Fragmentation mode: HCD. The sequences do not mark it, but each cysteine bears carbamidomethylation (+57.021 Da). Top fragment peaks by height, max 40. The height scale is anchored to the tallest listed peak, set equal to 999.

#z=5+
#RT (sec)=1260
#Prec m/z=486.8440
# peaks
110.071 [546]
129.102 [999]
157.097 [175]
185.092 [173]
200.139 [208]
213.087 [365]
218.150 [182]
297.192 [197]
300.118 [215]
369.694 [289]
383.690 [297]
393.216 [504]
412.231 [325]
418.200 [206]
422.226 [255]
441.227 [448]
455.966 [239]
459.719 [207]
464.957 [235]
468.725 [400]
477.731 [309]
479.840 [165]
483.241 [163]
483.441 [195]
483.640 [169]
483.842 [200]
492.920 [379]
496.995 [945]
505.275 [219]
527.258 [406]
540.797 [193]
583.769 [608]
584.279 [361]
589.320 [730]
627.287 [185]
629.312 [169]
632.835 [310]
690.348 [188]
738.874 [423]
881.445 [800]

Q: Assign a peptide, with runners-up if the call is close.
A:
#1 PSHHGLHSTPDSPAKPEKN(deam)GHAK, 99%

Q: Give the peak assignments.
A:
ion	m/z
immonium H	110.071
y1-H2O+	129.102
a2+	157.097
b2+	185.092
y2-H2O+	200.139
int. PD	213.087
y2+	218.150
int. PAK	297.192
int. PDS	300.118
b7++	383.690
y11+++	393.216
y4+	412.231
b8-H2O++	418.200
y12+++	422.226
y8++	441.227
b9-H2O++	468.725
b9++	477.731
parent-H2O^5	483.241
parent-NH3^5	483.441
parent-NH3^5 13C	483.640
parent-NH3^5 13C2	483.842
y14+++	492.920
y9++	505.275
y5+	527.258
y10++	540.797
b11++	583.769
y11++	589.320
b12++	627.287
b6+	629.312
y12++	632.835
y13++	690.348
y14++	738.874
y8+	881.445

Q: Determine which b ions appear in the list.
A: b2, b6, b7, b9, b11 and b12.

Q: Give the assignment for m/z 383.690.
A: Identity of m/z 383.690: b7++ - the first 7 residues (PSHHGLH), charge 2+.

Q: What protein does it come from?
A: D(2) dopamine receptor (DRD2, P14416), residues 310 to 332.